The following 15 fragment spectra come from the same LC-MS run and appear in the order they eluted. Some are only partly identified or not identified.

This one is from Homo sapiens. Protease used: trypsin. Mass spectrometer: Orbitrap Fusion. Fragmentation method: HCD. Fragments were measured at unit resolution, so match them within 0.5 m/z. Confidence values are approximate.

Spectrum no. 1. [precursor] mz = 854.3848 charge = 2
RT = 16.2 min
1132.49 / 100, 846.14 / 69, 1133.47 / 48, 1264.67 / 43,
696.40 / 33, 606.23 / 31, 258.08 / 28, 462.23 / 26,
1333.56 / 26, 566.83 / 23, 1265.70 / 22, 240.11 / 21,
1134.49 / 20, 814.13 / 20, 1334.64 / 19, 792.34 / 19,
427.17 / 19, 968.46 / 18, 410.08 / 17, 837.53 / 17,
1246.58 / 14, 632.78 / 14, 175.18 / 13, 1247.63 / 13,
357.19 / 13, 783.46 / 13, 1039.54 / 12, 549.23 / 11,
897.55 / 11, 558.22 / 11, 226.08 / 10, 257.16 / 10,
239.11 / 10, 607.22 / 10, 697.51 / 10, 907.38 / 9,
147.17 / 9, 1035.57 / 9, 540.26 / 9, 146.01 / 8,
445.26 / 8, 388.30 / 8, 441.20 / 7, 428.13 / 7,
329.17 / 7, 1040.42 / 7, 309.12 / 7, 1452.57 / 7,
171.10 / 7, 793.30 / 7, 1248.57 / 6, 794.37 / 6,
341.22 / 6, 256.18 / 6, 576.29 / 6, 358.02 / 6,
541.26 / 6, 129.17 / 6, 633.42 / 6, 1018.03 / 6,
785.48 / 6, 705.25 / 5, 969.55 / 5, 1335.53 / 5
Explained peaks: 175.18 -> y(1), 549.23 -> y(5), 606.23 -> y(6), 705.25 -> y(7), 792.34 -> y(8), 907.38 -> y(9), 1035.57 -> y(10), 1132.49 -> y(11), 566.83 -> y(11)²⁺, 1333.56 -> y(13), 576.29 -> b(6), 171.10 -> b(2)-H2O, 258.08 -> b(3)-H2O, 357.19 -> b(4)-H2O, 558.22 -> b(6)-H2O, 783.46 -> b(8)-H2O, 462.23 -> y(4) or b(5), 1246.58 -> y(12) or b(13), 607.22 -> y(6) isotope, 793.30 -> y(8) isotope, 1133.47 -> y(11) isotope, 1334.64 -> y(13) isotope
Top candidate: TSSVSNPQDSVGSPCSR, probable

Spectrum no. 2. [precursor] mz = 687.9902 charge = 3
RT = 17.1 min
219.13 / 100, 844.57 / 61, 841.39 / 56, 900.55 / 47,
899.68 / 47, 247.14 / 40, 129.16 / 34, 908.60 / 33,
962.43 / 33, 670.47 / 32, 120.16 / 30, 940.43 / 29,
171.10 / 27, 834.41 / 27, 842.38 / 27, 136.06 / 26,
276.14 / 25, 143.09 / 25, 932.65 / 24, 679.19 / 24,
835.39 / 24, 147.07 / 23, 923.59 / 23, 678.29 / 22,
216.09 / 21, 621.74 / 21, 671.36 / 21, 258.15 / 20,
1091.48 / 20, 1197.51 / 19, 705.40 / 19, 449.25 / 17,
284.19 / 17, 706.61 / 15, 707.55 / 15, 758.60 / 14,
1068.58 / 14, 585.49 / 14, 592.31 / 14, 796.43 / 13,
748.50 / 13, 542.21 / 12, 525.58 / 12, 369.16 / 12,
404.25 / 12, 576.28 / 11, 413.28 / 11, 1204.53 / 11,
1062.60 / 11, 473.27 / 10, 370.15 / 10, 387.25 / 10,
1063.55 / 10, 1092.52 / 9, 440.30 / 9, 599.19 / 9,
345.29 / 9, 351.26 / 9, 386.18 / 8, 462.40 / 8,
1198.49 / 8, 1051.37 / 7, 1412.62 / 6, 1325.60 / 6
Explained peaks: 147.07 -> y(1), 449.25 -> y(4), 678.29 -> y(6), 841.39 -> y(7), 940.43 -> y(8), 1068.58 -> y(9), 1197.51 -> y(10), 599.19 -> y(10)²⁺, 1325.60 -> y(11), 1412.62 -> y(12), 844.57 -> y(15)²⁺, 908.60 -> y(16)²⁺, 247.14 -> b(2), 129.16 -> y(1)-H2O, 258.15 -> y(2)-NH3, 1051.37 -> y(9)-NH3, 748.50 -> y(13)-H2O²⁺, 1204.53 -> b(11)-NH3, 219.13 -> a(2), 120.16 -> immonium F, 136.06 -> immonium Y, 842.38 -> y(7) isotope, 1198.49 -> y(10) isotope
Top candidate: VFQSSTSQEQVYNDCAKK, probable

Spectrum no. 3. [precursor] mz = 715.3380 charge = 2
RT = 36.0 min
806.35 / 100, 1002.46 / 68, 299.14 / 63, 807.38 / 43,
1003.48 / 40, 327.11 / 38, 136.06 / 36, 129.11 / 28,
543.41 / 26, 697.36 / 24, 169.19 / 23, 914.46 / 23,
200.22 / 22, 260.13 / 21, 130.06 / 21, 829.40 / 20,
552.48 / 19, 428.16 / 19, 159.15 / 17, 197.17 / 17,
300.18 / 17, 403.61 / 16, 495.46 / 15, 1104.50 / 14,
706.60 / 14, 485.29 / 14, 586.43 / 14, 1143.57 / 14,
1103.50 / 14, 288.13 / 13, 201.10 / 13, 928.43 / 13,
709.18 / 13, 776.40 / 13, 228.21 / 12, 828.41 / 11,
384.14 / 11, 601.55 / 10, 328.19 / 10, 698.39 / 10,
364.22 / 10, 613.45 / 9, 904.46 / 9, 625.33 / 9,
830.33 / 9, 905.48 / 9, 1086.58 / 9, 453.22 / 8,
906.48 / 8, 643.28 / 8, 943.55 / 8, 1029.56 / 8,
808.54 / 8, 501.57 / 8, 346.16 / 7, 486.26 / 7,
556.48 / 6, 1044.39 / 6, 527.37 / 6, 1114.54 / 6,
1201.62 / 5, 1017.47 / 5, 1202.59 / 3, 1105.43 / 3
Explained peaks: 709.18 -> y(7), 806.35 -> y(8), 403.61 -> y(8)²⁺, 453.22 -> y(9)²⁺, 1002.46 -> y(10), 501.57 -> y(10)²⁺, 1103.50 -> y(11), 552.48 -> y(11)²⁺, 327.11 -> b(2), 428.16 -> b(3), 129.11 -> y(1)-H2O, 200.22 -> y(2)-H2O, 346.16 -> y(7)-H2O²⁺, 1086.58 -> y(11)-NH3, 299.14 -> a(2), 706.60 -> p-H2O²⁺, 807.38 -> y(8) isotope, 1003.48 -> y(10) isotope
Top candidate: YYTPVPCESATAK, probable

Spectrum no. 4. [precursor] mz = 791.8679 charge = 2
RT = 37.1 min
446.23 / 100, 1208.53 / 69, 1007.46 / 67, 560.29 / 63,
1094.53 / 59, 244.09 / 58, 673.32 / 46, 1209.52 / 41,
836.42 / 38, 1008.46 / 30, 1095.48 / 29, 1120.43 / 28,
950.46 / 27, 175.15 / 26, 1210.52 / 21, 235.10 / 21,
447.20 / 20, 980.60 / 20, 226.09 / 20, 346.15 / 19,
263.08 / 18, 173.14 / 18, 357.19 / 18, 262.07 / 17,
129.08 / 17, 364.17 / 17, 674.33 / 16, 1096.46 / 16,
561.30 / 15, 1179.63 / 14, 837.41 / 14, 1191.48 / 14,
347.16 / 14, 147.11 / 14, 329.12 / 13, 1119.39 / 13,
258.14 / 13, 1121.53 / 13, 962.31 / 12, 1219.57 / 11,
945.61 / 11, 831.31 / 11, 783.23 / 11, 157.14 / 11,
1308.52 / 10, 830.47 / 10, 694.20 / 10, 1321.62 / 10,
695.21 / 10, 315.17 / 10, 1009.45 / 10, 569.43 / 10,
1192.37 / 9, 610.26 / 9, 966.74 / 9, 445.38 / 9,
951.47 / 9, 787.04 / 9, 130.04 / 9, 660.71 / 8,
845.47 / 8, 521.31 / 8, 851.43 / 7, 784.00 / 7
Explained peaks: 446.23 -> y(4), 560.29 -> y(5), 673.32 -> y(6), 836.42 -> y(7), 950.46 -> y(8), 1007.46 -> y(9), 1094.53 -> y(10), 1208.53 -> y(11), 1321.62 -> y(12), 262.07 -> b(3), 1191.48 -> y(11)-NH3, 244.09 -> b(3)-H2O, 357.19 -> b(4)-H2O, 1120.43 -> b(11)-NH3, 147.11 -> a(2), 157.14 -> y(1)-H2O or b(2)-H2O, 175.15 -> y(1) or b(2), 447.20 -> y(4) isotope, 561.30 -> y(5) isotope, 674.33 -> y(6) isotope, 837.41 -> y(7) isotope, 951.47 -> y(8) isotope, 1008.46 -> y(9) isotope, 1095.48 -> y(10) isotope, 1121.53 -> b(11)-NH3 isotope, 1192.37 -> y(11)-NH3 isotope, 1209.52 -> y(11) isotope
Top candidate: SSSLNSGNYLNPACR, probable

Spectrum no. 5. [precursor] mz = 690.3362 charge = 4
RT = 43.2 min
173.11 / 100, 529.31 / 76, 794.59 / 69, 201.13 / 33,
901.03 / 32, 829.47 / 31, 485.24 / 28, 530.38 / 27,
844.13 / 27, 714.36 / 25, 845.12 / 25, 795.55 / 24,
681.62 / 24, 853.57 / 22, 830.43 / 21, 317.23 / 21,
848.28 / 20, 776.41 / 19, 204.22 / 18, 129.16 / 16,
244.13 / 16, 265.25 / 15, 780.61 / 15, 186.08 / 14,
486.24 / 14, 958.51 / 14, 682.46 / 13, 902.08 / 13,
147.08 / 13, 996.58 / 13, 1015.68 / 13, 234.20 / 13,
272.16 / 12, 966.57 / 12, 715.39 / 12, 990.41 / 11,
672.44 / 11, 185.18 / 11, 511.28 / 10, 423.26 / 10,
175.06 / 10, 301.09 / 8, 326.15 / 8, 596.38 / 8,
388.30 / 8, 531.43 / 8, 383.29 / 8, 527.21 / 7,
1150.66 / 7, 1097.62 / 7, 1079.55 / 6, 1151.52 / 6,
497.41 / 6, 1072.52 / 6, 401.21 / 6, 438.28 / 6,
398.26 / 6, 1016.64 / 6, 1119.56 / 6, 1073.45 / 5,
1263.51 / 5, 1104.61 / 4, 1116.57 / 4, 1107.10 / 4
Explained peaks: 147.08 -> y(1), 204.22 -> y(2), 317.23 -> y(3), 529.31 -> y(5), 265.25 -> y(5)²⁺, 714.36 -> y(7), 829.47 -> y(8), 958.51 -> y(9), 1072.52 -> y(10), 201.13 -> b(2), 272.16 -> b(3), 966.57 -> b(10), 1079.55 -> b(11), 1150.66 -> b(12), 794.59 -> b(16)²⁺, 844.13 -> b(17)²⁺, 901.03 -> b(18)²⁺, 776.41 -> b(23)³⁺, 129.16 -> y(1)-H2O, 186.08 -> y(2)-H2O, 511.28 -> y(5)-H2O, 173.11 -> a(2), 244.13 -> a(3), 853.57 -> y(25)³⁺ or b(9), 530.38 -> y(5) isotope, 715.39 -> y(7) isotope, 830.43 -> y(8) isotope, 1073.45 -> y(10) isotope, 1151.52 -> b(12) isotope
Top candidate: SIAACHNVGLLAHDGQVNEDGQPDLGK, probable

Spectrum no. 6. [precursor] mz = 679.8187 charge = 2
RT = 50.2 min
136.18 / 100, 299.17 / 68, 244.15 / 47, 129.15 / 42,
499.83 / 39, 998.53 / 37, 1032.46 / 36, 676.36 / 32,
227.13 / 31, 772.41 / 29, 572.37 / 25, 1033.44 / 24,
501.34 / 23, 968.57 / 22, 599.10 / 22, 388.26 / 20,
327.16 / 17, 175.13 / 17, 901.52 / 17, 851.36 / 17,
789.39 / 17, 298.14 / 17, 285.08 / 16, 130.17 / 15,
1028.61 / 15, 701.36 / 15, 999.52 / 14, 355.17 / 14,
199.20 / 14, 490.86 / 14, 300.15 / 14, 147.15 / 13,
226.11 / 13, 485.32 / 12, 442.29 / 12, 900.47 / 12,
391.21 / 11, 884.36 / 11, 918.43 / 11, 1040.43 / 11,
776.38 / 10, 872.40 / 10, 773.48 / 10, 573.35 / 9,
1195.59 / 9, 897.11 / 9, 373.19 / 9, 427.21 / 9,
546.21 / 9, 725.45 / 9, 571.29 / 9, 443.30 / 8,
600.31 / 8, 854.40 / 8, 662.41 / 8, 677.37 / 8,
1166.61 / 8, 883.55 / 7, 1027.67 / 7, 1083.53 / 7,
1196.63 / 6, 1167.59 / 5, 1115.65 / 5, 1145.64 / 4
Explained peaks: 147.15 -> y(1), 244.15 -> y(2), 373.19 -> y(3), 573.35 -> y(5), 676.36 -> y(6), 789.39 -> y(7), 1032.46 -> y(9), 1195.59 -> y(10), 327.16 -> b(2), 442.29 -> b(3), 1115.65 -> b(9), 129.15 -> y(1)-H2O, 226.11 -> y(2)-H2O, 227.13 -> y(2)-NH3, 355.17 -> y(3)-H2O, 772.41 -> y(7)-NH3, 900.47 -> y(8)-NH3, 299.17 -> a(2), 677.37 -> y(6) isotope, 773.48 -> y(7)-NH3 isotope, 1033.44 -> y(9) isotope, 1196.63 -> y(10) isotope
Top candidate: YYDQICSIEPK, probable

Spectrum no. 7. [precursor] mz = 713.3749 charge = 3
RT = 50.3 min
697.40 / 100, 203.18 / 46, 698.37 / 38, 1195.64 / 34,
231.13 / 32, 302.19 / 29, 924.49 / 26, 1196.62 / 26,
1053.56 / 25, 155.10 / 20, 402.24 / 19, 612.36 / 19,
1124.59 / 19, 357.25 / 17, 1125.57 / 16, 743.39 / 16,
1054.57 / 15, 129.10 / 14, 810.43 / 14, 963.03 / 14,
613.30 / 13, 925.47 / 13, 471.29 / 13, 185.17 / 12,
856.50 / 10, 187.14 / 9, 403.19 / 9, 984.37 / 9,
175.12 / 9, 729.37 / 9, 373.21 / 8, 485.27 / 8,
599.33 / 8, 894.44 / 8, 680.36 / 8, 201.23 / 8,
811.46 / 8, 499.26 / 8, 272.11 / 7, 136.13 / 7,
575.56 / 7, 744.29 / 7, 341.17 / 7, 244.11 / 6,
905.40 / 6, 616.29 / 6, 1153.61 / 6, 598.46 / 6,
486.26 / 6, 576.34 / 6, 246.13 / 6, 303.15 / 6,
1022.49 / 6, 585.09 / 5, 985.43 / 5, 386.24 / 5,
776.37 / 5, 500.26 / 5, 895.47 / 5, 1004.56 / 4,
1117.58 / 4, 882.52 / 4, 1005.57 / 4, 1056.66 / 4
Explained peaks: 175.12 -> y(1), 185.17 -> b(2), 272.11 -> b(3), 373.21 -> b(4), 187.14 -> b(4)²⁺, 1004.56 -> b(10), 697.40 -> b(13)²⁺, 386.24 -> y(3)-NH3, 499.26 -> y(4)-NH3, 612.36 -> y(5)-NH3, 1117.58 -> y(9)-NH3
Top candidate: AISTNSELSTFRSDILDLR, secure

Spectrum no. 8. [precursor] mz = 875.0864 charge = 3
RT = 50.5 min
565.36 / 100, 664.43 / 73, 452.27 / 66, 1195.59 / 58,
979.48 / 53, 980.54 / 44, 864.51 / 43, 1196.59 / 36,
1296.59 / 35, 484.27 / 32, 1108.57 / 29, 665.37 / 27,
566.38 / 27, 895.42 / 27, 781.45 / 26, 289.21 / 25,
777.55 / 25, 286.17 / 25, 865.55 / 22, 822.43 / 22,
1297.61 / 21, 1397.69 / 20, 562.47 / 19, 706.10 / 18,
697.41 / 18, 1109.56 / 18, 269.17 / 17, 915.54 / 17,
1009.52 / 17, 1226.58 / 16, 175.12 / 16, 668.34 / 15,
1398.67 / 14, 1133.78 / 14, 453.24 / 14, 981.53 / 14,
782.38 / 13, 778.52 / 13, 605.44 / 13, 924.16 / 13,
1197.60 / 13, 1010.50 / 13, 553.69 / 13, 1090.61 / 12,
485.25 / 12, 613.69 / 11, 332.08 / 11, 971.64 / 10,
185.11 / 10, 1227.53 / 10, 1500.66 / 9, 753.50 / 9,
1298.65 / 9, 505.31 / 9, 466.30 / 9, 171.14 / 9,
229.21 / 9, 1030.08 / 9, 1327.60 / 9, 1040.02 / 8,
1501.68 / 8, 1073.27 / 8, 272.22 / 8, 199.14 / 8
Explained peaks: 175.12 -> y(1), 289.21 -> y(2), 452.27 -> y(3), 565.36 -> y(4), 664.43 -> y(5), 777.55 -> y(6), 864.51 -> y(7), 979.48 -> y(8), 1108.57 -> y(9), 1195.59 -> y(10), 1296.59 -> y(11), 1397.69 -> y(12), 1500.66 -> y(13), 286.17 -> b(2), 484.27 -> b(4), 668.34 -> b(6), 781.45 -> b(7), 895.42 -> b(8), 1009.52 -> b(9), 505.31 -> b(9)²⁺, 562.47 -> b(10)²⁺, 1226.58 -> b(11), 613.69 -> b(11)²⁺, 1327.60 -> b(12), 924.16 -> b(17)²⁺, 1030.08 -> b(19)²⁺, 272.22 -> y(2)-NH3, 1090.61 -> y(9)-H2O, 269.17 -> b(2)-NH3, 466.30 -> b(4)-H2O, 971.64 -> b(18)-H2O²⁺, 453.24 -> y(3) isotope, 485.25 -> b(4) isotope, 566.38 -> y(4) isotope, 665.37 -> y(5) isotope, 778.52 -> y(6) isotope, 782.38 -> b(7) isotope, 865.55 -> y(7) isotope, 1010.50 -> b(9) isotope, 1109.56 -> y(9) isotope, 1196.59 -> y(10) isotope, 1227.53 -> b(11) isotope, 1297.61 -> y(11) isotope, 1398.67 -> y(12) isotope, 1501.68 -> y(13) isotope
Top candidate: ERPTPSLNNNCTTSEDSLVLYNR, probable

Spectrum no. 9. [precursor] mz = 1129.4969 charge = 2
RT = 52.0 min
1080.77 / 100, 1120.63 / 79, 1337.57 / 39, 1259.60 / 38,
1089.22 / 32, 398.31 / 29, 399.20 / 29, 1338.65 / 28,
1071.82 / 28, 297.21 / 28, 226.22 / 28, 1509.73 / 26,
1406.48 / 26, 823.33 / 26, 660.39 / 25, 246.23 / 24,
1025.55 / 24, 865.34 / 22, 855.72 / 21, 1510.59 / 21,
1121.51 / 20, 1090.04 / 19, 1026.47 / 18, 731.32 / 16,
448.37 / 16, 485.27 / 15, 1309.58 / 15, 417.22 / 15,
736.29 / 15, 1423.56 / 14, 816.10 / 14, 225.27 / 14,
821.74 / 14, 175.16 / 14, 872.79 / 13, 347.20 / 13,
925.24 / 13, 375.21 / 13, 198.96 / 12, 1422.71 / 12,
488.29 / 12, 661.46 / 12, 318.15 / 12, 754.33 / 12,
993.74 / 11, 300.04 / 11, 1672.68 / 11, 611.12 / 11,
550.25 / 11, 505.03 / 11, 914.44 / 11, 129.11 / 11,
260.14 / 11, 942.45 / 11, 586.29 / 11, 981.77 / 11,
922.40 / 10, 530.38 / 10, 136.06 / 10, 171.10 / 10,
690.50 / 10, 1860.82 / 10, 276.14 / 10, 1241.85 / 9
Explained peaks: 276.14 -> y(2), 347.20 -> y(3), 448.37 -> y(4), 942.45 -> y(8), 1259.60 -> y(11), 1422.71 -> y(12), 1509.73 -> y(13), 1672.68 -> y(14), 1860.82 -> y(16), 198.96 -> b(2), 398.31 -> b(4), 485.27 -> b(5), 586.29 -> b(6), 129.11 -> y(1)-H2O, 731.32 -> b(7)-H2O, 171.10 -> a(2), 1120.63 -> p-H2O²⁺, 136.06 -> immonium Y, 1510.59 -> y(13) isotope
Top candidate: TPQASTYSYETSDLCYTAEK, probable

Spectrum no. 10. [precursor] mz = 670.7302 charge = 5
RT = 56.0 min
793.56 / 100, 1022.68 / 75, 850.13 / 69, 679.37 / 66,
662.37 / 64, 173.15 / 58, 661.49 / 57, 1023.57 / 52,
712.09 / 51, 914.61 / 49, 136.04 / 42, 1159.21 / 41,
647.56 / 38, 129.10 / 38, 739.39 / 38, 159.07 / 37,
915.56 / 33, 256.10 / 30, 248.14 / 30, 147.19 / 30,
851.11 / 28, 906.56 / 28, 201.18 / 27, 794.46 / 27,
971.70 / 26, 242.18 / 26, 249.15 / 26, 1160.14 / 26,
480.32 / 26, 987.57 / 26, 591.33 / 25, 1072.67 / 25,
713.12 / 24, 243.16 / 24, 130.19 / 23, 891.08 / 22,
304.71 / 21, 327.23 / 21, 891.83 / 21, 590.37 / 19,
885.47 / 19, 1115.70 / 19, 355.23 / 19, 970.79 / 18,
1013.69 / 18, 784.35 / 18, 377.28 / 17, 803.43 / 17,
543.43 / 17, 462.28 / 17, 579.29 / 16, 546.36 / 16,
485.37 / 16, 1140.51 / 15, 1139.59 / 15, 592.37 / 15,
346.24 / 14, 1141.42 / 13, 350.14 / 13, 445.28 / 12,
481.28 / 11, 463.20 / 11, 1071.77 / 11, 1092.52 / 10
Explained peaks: 147.19 -> y(1), 248.14 -> y(2), 377.28 -> y(3), 906.56 -> y(8), 546.36 -> y(10)²⁺, 712.09 -> y(13)²⁺, 793.56 -> y(14)²⁺, 850.13 -> y(15)²⁺, 914.61 -> y(16)²⁺, 1022.68 -> y(18)²⁺, 1115.70 -> y(20)²⁺, 1159.21 -> y(21)²⁺, 480.32 -> b(4), 304.71 -> b(5)²⁺, 679.37 -> b(6), 129.10 -> y(1)-H2O, 1013.69 -> y(18)-H2O²⁺, 350.14 -> b(3)-NH3, 462.28 -> b(4)-H2O, 590.37 -> b(5)-H2O, 591.33 -> b(5)-NH3, 662.37 -> b(6)-NH3, 136.04 -> immonium Y, 481.28 -> b(4) isotope
Top candidate: QHTLQAPGSISSVCLELYESDGKNSAKEETK, probable

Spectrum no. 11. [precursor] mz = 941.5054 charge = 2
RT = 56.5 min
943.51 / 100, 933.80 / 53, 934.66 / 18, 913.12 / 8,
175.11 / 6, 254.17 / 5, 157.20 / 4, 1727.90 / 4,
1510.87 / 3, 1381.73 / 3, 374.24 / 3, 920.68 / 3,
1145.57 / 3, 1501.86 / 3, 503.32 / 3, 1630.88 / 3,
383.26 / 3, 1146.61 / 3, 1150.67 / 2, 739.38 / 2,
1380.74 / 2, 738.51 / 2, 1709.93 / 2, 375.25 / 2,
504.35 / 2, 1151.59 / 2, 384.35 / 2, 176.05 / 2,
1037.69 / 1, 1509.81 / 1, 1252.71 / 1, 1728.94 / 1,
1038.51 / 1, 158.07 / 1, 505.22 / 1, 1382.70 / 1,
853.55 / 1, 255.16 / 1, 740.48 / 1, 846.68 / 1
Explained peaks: 175.11 -> y(1), 374.24 -> y(3), 503.32 -> y(4), 157.20 -> y(1)-H2O, 1727.90 -> y(14)-NH3, 1150.67 -> b(9)-NH3, 1151.59 -> b(9)-NH3 isotope, 1728.94 -> y(14)-NH3 isotope
Top candidate: HLDLEKNWMLVEKAR, favoured or MTHLQAGLSPETIEKAR, outside chance or GVGGTPRDSAGVSPFPPKR, outside chance
The evidence is split between these peptides.

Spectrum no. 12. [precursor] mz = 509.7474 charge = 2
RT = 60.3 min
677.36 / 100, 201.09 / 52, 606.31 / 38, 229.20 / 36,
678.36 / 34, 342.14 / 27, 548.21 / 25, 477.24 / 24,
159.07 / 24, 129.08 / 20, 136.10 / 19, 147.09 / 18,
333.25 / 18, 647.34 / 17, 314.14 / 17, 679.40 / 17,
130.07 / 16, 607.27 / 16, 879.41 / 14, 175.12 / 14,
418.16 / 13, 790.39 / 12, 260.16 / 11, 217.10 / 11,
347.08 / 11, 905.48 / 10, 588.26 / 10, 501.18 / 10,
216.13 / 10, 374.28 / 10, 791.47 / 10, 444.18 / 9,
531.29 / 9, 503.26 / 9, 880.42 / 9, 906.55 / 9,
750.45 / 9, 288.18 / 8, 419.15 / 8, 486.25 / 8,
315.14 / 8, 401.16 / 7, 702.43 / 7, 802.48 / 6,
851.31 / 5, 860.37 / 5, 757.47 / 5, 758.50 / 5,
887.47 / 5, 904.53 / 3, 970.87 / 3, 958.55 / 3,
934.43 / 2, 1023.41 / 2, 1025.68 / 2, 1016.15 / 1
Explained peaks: 147.09 -> y(1), 260.16 -> y(2), 374.28 -> y(3), 477.24 -> y(4), 606.31 -> y(5), 677.36 -> y(6), 790.39 -> y(7), 905.48 -> y(8), 229.20 -> b(2), 342.14 -> b(3), 129.08 -> y(1)-H2O, 588.26 -> y(5)-H2O, 887.47 -> y(8)-H2O, 201.09 -> a(2), 314.14 -> a(3), 607.27 -> y(5) isotope, 678.36 -> y(6) isotope
Top candidate: [+42.0106]-ADLAECNIK, probable

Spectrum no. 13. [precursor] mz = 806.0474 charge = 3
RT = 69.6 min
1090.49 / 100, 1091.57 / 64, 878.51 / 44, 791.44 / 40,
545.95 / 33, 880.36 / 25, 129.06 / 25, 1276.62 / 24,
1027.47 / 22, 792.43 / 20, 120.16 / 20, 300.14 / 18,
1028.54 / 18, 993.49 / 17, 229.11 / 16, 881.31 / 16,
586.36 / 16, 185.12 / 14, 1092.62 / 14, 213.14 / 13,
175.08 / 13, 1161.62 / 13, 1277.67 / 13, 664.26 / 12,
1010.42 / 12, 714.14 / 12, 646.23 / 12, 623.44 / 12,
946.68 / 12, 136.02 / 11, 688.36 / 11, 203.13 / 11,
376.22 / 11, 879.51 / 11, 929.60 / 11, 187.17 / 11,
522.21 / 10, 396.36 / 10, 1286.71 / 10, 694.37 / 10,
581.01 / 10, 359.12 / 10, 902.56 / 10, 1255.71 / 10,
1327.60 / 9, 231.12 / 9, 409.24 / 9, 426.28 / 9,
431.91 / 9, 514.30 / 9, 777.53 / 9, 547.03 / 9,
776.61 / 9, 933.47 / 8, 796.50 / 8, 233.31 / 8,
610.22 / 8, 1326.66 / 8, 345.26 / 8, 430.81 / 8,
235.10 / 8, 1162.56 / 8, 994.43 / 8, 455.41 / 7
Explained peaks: 175.08 -> y(1), 409.24 -> y(3), 522.21 -> y(4), 623.44 -> y(5), 694.37 -> y(6), 791.44 -> y(7), 396.36 -> y(7)²⁺, 878.51 -> y(8), 993.49 -> y(9), 1090.49 -> y(10), 545.95 -> y(10)²⁺, 1161.62 -> y(11), 1276.62 -> y(12), 231.12 -> b(4)²⁺, 646.23 -> b(6), 880.36 -> b(8), 1027.47 -> b(9), 514.30 -> b(9)²⁺, 1326.66 -> b(12), 664.26 -> b(12)²⁺, 1010.42 -> b(9)-NH3, 120.16 -> immonium F, 136.02 -> immonium Y, 792.43 -> y(7) isotope, 879.51 -> y(8) isotope, 881.31 -> b(8) isotope, 994.43 -> y(9) isotope, 1028.54 -> b(9) isotope, 1091.57 -> y(10) isotope, 1162.56 -> y(11) isotope, 1277.67 -> y(12) isotope
Top candidate: NCDKGQSFFIDAPDSPATLAYR, probable

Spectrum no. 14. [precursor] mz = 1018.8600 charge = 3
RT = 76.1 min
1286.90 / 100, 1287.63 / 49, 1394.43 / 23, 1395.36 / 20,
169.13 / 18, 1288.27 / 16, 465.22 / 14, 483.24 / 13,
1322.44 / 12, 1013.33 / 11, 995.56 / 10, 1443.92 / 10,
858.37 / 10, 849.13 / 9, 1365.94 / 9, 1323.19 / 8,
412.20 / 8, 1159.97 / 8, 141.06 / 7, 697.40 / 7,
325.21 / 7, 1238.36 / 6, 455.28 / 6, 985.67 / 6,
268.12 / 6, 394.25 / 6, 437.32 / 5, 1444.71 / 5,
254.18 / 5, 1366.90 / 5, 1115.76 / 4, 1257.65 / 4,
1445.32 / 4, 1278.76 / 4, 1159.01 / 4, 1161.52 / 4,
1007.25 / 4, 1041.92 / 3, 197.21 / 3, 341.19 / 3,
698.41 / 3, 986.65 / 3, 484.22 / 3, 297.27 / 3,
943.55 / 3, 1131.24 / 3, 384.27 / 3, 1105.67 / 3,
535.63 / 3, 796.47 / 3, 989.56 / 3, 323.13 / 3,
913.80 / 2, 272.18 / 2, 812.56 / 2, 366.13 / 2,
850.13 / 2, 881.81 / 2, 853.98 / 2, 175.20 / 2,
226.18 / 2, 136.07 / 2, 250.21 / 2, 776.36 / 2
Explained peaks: 175.20 -> y(1), 697.40 -> y(6), 796.47 -> y(7), 943.55 -> y(8), 1257.65 -> y(11), 849.13 -> y(15)²⁺, 985.67 -> y(18)²⁺, 1115.76 -> y(20)²⁺, 1159.01 -> y(21)²⁺, 1238.36 -> y(23)²⁺, 1286.90 -> y(24)²⁺, 858.37 -> y(24)³⁺, 1322.44 -> y(25)²⁺, 1365.94 -> y(26)²⁺, 1394.43 -> y(27)²⁺, 1443.92 -> y(28)²⁺, 995.56 -> y(29)³⁺, 169.13 -> b(2), 268.12 -> b(3), 325.21 -> b(4), 412.20 -> b(5), 483.24 -> b(6), 1278.76 -> b(26)²⁺, 394.25 -> b(5)-H2O, 465.22 -> b(6)-H2O, 141.06 -> a(2), 455.28 -> a(6), 484.22 -> b(6) isotope, 698.41 -> y(6) isotope
Top candidate: APVGSAPGTSFLGSEPARDNSLFVPTPVQR, secure

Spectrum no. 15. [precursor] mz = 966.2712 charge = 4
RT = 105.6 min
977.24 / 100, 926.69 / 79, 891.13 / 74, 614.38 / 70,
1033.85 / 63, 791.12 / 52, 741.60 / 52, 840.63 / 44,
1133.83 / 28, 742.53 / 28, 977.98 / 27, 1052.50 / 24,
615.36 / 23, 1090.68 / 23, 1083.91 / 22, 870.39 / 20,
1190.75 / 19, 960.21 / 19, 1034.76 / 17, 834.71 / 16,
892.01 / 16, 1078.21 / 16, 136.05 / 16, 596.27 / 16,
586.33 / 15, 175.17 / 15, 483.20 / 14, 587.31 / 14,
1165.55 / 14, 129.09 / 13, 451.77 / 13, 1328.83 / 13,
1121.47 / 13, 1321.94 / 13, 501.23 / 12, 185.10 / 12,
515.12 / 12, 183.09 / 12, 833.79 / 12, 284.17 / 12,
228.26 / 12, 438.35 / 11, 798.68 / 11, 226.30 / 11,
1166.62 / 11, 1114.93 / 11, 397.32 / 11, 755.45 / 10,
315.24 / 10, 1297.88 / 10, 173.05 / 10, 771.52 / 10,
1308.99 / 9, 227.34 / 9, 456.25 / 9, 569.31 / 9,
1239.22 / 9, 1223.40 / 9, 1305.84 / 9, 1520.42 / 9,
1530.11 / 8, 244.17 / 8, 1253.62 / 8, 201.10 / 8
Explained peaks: 175.17 -> y(1), 741.60 -> y(13)²⁺, 791.12 -> y(14)²⁺, 840.63 -> y(15)²⁺, 891.13 -> y(16)²⁺, 926.69 -> y(17)²⁺, 977.24 -> y(18)²⁺, 1033.85 -> y(19)²⁺, 1133.83 -> y(21)²⁺, 244.17 -> b(3), 315.24 -> b(4), 501.23 -> b(6), 483.20 -> b(6)-H2O, 596.27 -> b(7)-H2O, 129.09 -> a(2), 586.33 -> a(7), 614.38 -> b(7) or y(5)-H2O, 1121.47 -> y(31)³⁺ or b(12)-NH3
Top candidate: VGSAADIPINISETDLSLLTATVVPPSGREEPCLLKR, probable